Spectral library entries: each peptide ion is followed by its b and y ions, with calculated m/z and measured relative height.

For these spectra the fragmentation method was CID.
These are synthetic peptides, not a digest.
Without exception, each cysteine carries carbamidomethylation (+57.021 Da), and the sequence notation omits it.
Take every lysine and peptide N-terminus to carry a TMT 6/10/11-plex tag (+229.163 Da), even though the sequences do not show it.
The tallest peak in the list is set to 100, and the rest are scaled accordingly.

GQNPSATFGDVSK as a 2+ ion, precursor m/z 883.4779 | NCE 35
287.192 (rel. 6) "b1+"
376.276 (rel. 15) "y1+"
415.250 (rel. 19) "b2+"
463.308 (rel. 23) "y2+"
529.293 (rel. 77) "b3+"
562.376 (rel. 100) "y3+"
619.335 (rel. 6) "y10++"
626.346 (rel. 7) "b4+"
676.356 (rel. 4) "y11++"
677.403 (rel. 7) "y4+"
713.378 (rel. 17) "b5+"
734.425 (rel. 26) "y5+"
784.415 (rel. 24) "b6+"
885.463 (rel. 2) "b7+"
982.541 (rel. 32) "y7+"
1032.531 (rel. 11) "b8+"
1053.578 (rel. 17) "y8+"
1089.553 (rel. 3) "b9+"
1140.610 (rel. 9) "y9+"
1204.580 (rel. 84) "b10+"
1237.663 (rel. 84) "y10+"
1303.648 (rel. 12) "b11+"
1351.706 (rel. 13) "y11+"
1390.680 (rel. 10) "b12+"
1479.764 (rel. 1) "y12+"

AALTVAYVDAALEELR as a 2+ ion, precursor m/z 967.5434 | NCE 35
288.203 (rel. 5) "y2+"
301.207 (rel. 10) "b1+"
372.244 (rel. 26) "b2+"
417.246 (rel. 5) "y3+"
458.740 (rel. 1) "y8++"
485.328 (rel. 30) "b3+"
546.288 (rel. 2) "y4+"
586.376 (rel. 35) "b4+"
659.372 (rel. 4) "y5+"
685.445 (rel. 33) "b5+"
730.409 (rel. 7) "y6+"
756.482 (rel. 51) "b6+"
801.446 (rel. 100) "y7+"
916.473 (rel. 19) "y8+"
919.545 (rel. 26) "b7+"
1015.542 (rel. 20) "y9+"
1018.613 (rel. 16) "b8+"
1133.640 (rel. 46) "b9+"
1178.605 (rel. 40) "y10+"
1204.677 (rel. 8) "b10+"
1249.642 (rel. 64) "y11+"
1275.715 (rel. 10) "b11+"
1348.711 (rel. 29) "y12+"
1388.799 (rel. 5) "b12+"
1449.758 (rel. 38) "y13+"
1517.841 (rel. 5) "b13+"
1562.842 (rel. 14) "y14+"
1633.880 (rel. 13) "y15+"
1646.884 (rel. 6) "b14+"
1759.968 (rel. 3) "b15+"

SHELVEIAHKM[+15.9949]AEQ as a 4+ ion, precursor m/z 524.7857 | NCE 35
227.634 (rel. 10) "b2++"
292.156 (rel. 56) "b3++"
317.202 (rel. 4) "b1+"
348.698 (rel. 51) "b4++"
398.232 (rel. 15) "b5++"
415.898 (rel. 2) "b9+++"
426.228 (rel. 5) "y5++"
454.261 (rel. 48) "b2+"
462.753 (rel. 25) "b6++"
467.585 (rel. 2) "y10+++"
494.192 (rel. 5) "y4+"
494.758 (rel. 7) "y6++"
505.280 (rel. 6) "y11+++"
530.276 (rel. 2) "y7++"
534.984 (rel. 7) "b10+++"
554.814 (rel. 6) "b8++"
583.304 (rel. 25) "b3+"
583.996 (rel. 16) "b11+++"
586.818 (rel. 26) "y8++"
607.675 (rel. 14) "b12+++"
623.343 (rel. 4) "b9++"
650.689 (rel. 4) "b13+++"
651.340 (rel. 98) "y9++"
696.388 (rel. 7) "b4+"
700.874 (rel. 100) "y10++"
757.416 (rel. 57) "y11++"
821.937 (rel. 6) "y12++"
851.449 (rel. 2) "y5+"
924.499 (rel. 1) "b6+"

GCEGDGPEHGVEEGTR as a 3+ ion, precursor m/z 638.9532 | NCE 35
333.188 (rel. 8) "y3+"
442.715 (rel. 29) "y8++"
447.222 (rel. 3) "b2+"
462.231 (rel. 9) "y4+"
507.236 (rel. 3) "y9++"
555.762 (rel. 3) "y10++"
576.265 (rel. 11) "b3+"
584.748 (rel. 81) "b9++"
591.273 (rel. 11) "y5+"
613.259 (rel. 12) "b10++"
662.793 (rel. 7) "b11++"
670.297 (rel. 6) "y13++"
690.342 (rel. 9) "y6+"
727.314 (rel. 11) "b12++"
747.363 (rel. 51) "y7+"
748.313 (rel. 100) "b5+"
791.836 (rel. 10) "b13++"
805.335 (rel. 11) "b6+"
820.346 (rel. 2) "b14++"
870.870 (rel. 3) "b15++"
884.422 (rel. 13) "y8+"
1013.465 (rel. 5) "y9+"
1031.430 (rel. 15) "b8+"

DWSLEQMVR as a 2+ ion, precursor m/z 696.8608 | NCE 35
267.147 (rel. 1) "y4++"
274.187 (rel. 5) "y2+"
345.197 (rel. 67) "b1+"
388.210 (rel. 7) "y6++"
405.228 (rel. 5) "y3+"
431.726 (rel. 2) "y7++"
531.276 (rel. 23) "b2+"
533.286 (rel. 88) "y4+"
618.308 (rel. 43) "b3+"
662.329 (rel. 15) "y5+"
731.393 (rel. 55) "b4+"
775.413 (rel. 18) "y6+"
860.435 (rel. 97) "b5+"
862.445 (rel. 48) "y7+"
988.494 (rel. 68) "b6+"
1048.524 (rel. 100) "y8+"
1119.534 (rel. 46) "b7+"
1218.603 (rel. 32) "b8+"

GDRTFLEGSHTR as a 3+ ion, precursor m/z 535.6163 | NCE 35
175.119 (rel. 30) "y1+"
276.167 (rel. 11) "y2+"
279.143 (rel. 19) "y5++"
287.192 (rel. 4) "b1+"
330.187 (rel. 15) "b4++"
343.664 (rel. 4) "y6++"
400.206 (rel. 15) "y7++"
402.219 (rel. 48) "b2+"
403.722 (rel. 11) "b5++"
413.226 (rel. 11) "y3+"
460.264 (rel. 33) "b6++"
500.258 (rel. 30) "y4+"
524.265 (rel. 100) "y9++"
524.785 (rel. 93) "b7++"
553.296 (rel. 11) "b8++"
557.279 (rel. 81) "y5+"
558.320 (rel. 26) "b3+"
596.812 (rel. 30) "b9++"
602.315 (rel. 74) "y10++"
659.367 (rel. 7) "b4+"
665.341 (rel. 63) "b10++"
686.322 (rel. 59) "y6+"
715.865 (rel. 59) "b11++"
799.406 (rel. 22) "y7+"
946.474 (rel. 11) "y8+"
1047.522 (rel. 11) "y9+"
1048.562 (rel. 7) "b7+"